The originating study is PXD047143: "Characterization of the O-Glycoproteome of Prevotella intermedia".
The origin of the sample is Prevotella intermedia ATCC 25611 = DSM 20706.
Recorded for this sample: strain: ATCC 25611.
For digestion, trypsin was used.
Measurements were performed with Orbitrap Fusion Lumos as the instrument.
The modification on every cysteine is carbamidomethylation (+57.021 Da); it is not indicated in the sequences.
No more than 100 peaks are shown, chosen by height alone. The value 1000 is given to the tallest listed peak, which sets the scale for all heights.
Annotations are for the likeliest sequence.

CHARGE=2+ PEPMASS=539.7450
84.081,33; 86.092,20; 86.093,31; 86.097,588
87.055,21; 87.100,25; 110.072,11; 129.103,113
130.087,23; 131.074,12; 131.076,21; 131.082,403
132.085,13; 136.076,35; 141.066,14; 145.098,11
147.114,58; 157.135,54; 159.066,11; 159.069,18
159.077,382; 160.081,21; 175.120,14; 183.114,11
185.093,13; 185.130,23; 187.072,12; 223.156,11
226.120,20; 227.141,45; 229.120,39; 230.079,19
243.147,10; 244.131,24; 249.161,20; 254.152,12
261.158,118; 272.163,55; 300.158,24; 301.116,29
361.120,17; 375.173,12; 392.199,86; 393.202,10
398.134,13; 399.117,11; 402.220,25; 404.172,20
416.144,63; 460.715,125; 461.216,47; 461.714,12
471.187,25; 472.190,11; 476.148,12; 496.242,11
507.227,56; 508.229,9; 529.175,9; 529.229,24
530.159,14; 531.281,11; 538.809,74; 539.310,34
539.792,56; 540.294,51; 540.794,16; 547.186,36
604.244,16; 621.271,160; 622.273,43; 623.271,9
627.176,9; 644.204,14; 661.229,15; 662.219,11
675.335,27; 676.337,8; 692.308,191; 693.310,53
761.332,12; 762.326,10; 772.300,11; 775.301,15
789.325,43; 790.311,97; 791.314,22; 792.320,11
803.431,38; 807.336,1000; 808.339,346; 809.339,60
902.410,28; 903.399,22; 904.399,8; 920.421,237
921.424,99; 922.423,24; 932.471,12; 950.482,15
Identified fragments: 84.081 immonium K-NH3, 86.097 immonium L/I, 87.055 immonium N, 87.100 immonium L/I isotope, 129.103 y1-H2O, 130.087 y1-NH3, 131.082 a2, 132.085 a2 isotope, 141.066 b2-H2O, 147.114 y1, 157.135 int. AL-CO, 159.077 b2, 160.081 b2 isotope, 185.130 int. AL, 187.072 int. N[+0.9840]A, 229.120 int. LN[+0.9840], 230.079 int. ND, 243.147 y2-H2O, 244.131 y2-NH3, 254.152 b3-H2O, 261.158 y2, 272.163 b3, 300.158 int. ALN[+0.9840], 301.116 int. N[+0.9840]AN, 361.120 int. NDM, 375.173 y3-NH3, 392.199 y3, 393.202 y3 isotope, 404.172 y7²⁺, 416.144 int. N[+0.9840]AND, 460.715 y8²⁺, 461.216 y8²⁺ isotope, 461.714 y8²⁺ 2nd isotope, 507.227 y4, 508.229 y4 isotope, 604.244 y5-NH3, 621.271 y5, 622.273 y5 isotope, 623.271 y5 2nd isotope, 692.308 y6, 693.310 y6 isotope, 789.325 y7-H2O, 790.311 y7-NH3, 791.314 y7-NH3 isotope, 792.320 y7-NH3 2nd isotope, 807.336 y7, 808.339 y7 isotope, 809.339 y7 2nd isotope, 902.410 y8-H2O, 903.399 y8-NH3, 904.399 y8-NH3 isotope, 920.421 y8, 921.424 y8 isotope, 922.423 y8 2nd isotope
Sequence: SALN[+0.9840]ANDMNK, probability 0.99
Theoretical neutral mass: 1077.4761 Da
Error: -0.6 ppm
Intensity explained: 84%
Observed mass: 1077.475 Da